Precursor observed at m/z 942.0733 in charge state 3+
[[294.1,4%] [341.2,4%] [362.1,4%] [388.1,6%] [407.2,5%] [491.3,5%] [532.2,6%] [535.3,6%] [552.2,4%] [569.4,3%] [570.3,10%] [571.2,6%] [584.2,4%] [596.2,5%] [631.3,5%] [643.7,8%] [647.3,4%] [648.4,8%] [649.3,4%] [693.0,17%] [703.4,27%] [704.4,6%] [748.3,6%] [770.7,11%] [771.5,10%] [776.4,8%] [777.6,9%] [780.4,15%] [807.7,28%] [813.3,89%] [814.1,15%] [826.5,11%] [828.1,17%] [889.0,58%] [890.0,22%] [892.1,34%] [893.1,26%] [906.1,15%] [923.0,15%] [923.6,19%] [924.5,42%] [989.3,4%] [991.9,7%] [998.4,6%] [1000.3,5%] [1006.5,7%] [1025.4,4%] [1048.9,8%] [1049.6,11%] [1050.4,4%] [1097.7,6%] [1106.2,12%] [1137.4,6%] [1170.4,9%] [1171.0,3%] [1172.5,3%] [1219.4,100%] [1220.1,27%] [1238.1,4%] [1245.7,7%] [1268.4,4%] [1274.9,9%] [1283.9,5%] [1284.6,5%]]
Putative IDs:
1) EEEPENNTVIEGVKEES[+79.9663]QPDENTK (prob. 90%)
Modifications: phosphorylation on S17
Molecular formula: C112H179N30O53P
Precursor mass error: +0.3 ppm
Cleavages seen: 11 of 23
Protein match: SWI/SNF complex subunit SWI3 (SWI3, P32591)
Residues: 169-192
Protein's organism: Saccharomyces cerevisiae
Neutral mass: 2823.198 Da
Ion assignments:
[[294.1,4%][none] [341.2,4%][none] [362.1,4%][y(3)] [388.1,6%][b(3)] [407.2,5%][none] [491.3,5%][y(4)] [532.2,6%][none] [535.3,6%][none] [552.2,4%][none] [569.4,3%][none] [570.3,10%][none] [571.2,6%][none] [584.2,4%][none] [596.2,5%][b(5)-H2O] [631.3,5%][none] [643.7,8%][none] [647.3,4%][none] [648.4,8%][none] [649.3,4%][none] [693.0,17%][y(11)^2] [703.4,27%][y(6)] [704.4,6%][y(6) M+1] [748.3,6%][none] [770.7,11%][y(13)^2] [771.5,10%][none] [776.4,8%][b(14)-NH3^2 or b(14)-H2O^2] [777.6,9%][none] [780.4,15%][none] [807.7,28%][none] [813.3,89%][y(21)^3] [814.1,15%][none] [826.5,11%][y(14)-H2O^2] [828.1,17%][none] [889.0,58%][none] [890.0,22%][none] [892.1,34%][y(15)^2] [893.1,26%][none] [906.1,15%][none] [923.0,15%][none] [923.6,19%][none] [924.5,42%][none] [989.3,4%][none] [991.9,7%][y(17)^2] [998.4,6%][y(8)] [1000.3,5%][none] [1006.5,7%][none] [1025.4,4%][b(9)-NH3] [1048.9,8%][y(18)^2] [1049.6,11%][none] [1050.4,4%][none] [1097.7,6%][none] [1106.2,12%][y(19)^2] [1137.4,6%][b(10)-H2O] [1170.4,9%][y(20)^2 or y(21)-H3PO4^2] [1171.0,3%][none] [1172.5,3%][none] [1219.4,100%][y(21)^2] [1220.1,27%][none] [1238.1,4%][none] [1245.7,7%][none] [1268.4,4%][none] [1274.9,9%][none] [1283.9,5%][none] [1284.6,5%][none]]

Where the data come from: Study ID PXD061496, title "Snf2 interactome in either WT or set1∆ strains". The sample comes from Saccharomyces cerevisiae. Experimental condition: material: Snf2-GFP affinity purification; extract: GFP nanobody pull-down, in-gel trypsin digest. Enzyme: trypsin. Spectrometer: Orbitrap Fusion. MS2 resolution: low (0.5 m/z tolerance).